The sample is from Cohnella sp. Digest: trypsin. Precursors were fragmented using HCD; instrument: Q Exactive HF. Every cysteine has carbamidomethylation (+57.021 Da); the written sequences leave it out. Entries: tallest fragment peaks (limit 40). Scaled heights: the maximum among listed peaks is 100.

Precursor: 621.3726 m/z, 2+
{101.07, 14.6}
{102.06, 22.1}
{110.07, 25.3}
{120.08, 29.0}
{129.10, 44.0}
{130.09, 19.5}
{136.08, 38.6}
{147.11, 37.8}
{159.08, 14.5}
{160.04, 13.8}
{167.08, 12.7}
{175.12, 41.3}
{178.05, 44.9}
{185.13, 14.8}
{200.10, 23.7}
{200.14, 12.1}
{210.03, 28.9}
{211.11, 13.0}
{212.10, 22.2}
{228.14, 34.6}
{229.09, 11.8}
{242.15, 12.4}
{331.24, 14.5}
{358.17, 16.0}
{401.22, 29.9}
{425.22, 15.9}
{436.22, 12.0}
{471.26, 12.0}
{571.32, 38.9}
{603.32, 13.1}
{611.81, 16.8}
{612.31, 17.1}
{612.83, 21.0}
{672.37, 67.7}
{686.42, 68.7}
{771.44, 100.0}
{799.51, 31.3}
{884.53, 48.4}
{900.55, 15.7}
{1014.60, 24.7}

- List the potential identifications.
  1. INNTIGQAVLAK	90%

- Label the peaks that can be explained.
  101.07 → Imm-Q
129.10 → y1-H2O
130.09 → y1-NH3
147.11 → y1
200.14 → a2
211.11 → b2-NH3
228.14 → b2
331.24 → y3
425.22 → b4-H2O
686.42 → y7
799.51 → y8
900.55 → y9
1014.60 → y10